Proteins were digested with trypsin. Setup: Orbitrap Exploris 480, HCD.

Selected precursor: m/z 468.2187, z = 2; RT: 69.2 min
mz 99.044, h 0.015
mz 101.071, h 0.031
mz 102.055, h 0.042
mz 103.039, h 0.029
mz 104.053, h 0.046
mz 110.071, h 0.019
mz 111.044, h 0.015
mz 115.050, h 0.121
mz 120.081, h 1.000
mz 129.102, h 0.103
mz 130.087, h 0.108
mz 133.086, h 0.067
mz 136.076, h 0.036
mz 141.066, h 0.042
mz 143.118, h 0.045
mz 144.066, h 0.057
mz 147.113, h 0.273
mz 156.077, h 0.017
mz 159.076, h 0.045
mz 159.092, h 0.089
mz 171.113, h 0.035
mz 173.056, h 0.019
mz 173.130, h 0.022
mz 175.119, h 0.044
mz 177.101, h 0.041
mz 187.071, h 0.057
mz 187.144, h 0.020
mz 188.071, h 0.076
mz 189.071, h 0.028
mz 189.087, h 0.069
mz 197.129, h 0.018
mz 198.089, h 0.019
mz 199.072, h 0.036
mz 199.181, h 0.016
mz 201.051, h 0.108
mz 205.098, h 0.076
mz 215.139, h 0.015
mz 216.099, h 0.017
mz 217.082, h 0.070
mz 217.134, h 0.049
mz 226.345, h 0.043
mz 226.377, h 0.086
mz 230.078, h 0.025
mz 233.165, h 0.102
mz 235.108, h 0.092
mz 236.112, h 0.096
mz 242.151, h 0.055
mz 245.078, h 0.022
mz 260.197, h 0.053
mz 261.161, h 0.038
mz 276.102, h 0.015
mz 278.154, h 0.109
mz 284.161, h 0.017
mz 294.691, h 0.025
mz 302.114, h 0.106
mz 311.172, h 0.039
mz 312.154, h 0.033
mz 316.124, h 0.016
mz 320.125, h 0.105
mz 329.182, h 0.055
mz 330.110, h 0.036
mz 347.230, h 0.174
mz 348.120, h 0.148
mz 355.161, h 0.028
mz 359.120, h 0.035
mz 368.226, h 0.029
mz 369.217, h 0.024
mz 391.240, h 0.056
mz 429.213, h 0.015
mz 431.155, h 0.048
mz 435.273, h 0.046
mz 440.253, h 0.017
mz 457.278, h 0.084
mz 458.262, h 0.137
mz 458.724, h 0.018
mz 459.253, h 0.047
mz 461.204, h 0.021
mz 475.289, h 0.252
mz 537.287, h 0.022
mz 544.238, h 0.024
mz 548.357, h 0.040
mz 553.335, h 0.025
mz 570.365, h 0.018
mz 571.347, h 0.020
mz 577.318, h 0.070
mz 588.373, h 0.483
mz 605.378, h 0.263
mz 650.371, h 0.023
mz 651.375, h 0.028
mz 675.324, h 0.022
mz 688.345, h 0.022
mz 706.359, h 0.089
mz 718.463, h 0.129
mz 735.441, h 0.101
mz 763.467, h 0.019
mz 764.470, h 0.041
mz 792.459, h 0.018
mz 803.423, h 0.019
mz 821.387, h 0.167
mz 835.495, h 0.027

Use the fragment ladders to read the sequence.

The precursor is at m/z 468.2187, its charge is 2+, and its neutral mass is 934.423 Da.

y series | from C-terminus | start H2O + H+ (19.018):
y1 147.113: +128.095 = K
y2 278.154: +131.041 = M
y3 391.240: +113.086 = L/I
y4 577.318: +186.078 = W
y5 706.359: +129.041 = E
y6 821.387: +115.028 = D
Spacing between the final y ion and MH+: 114.04 = a gap consistent with N, or G + G

The b series goes from the N-terminus, and its starting value is a proton (1.007):
b 115.050: +114.043 = a gap consistent with N, or G + G
b 230.078: +115.028 = D
b 359.120: +129.042 = E

Partial sequence: <114.043>DEWLMK. L is written for L/I.

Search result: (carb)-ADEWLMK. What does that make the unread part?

114.043: (carb)-A, 114.043 by calculation
Whole peptide: calculated 934.422 Da, measured 934.423.

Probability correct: 85%
Marked peaks:
147.113 → y1
821.387 → y6
115.050 → b1
278.154 → y2
130.087 → y1-NH3
129.102 → y1-H2O
706.359 → y5
159.092 → imm(W)
577.318 → y4
391.240 → y3
104.053 → imm(M)
102.055 → imm(E)
359.120 → b3
230.078 → b2
688.345 → y5-H2O